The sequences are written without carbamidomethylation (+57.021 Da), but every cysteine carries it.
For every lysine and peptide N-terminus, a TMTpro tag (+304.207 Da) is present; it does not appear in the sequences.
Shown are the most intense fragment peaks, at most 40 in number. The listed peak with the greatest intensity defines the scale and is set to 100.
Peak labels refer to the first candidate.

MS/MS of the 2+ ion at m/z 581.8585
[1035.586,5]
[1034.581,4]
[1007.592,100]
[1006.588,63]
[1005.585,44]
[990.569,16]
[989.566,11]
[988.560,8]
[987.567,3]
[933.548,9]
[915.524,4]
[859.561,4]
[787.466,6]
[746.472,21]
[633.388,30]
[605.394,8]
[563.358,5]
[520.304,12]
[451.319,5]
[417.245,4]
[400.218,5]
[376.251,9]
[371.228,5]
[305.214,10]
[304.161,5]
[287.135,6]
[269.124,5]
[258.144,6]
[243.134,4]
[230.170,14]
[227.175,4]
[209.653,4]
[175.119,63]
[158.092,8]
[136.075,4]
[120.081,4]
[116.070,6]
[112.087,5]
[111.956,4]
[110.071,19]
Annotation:
* 175.119 = y1
* 304.161 = y2
* 417.245 = y3
* 787.466 = y7
* 376.251 = b1
* 520.304 = b3
* 633.388 = b4
* 746.472 = b5
* 859.561 = b6
* 158.092 = y1-NH3
* 287.135 = y2-NH3
* 400.218 = y3-NH3
* 605.394 = a4
* 258.144 = internal-SGL
* 371.228 = internal-SGLL
* 112.087 = imm. R-NH3
* 305.214 = cleaved tag
Top candidate: ASGLLLER (confidence 0.99)
Modified residues: only the fixed ones
Error: -1.5 ppm
Bond coverage: 6 of 7

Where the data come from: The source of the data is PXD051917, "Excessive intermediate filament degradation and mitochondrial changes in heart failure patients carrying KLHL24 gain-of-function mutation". Source organism: Homo sapiens. enzyme=trypsin. Peptides were fragmented with HCD and the spectra were recorded on Orbitrap Exploris 480.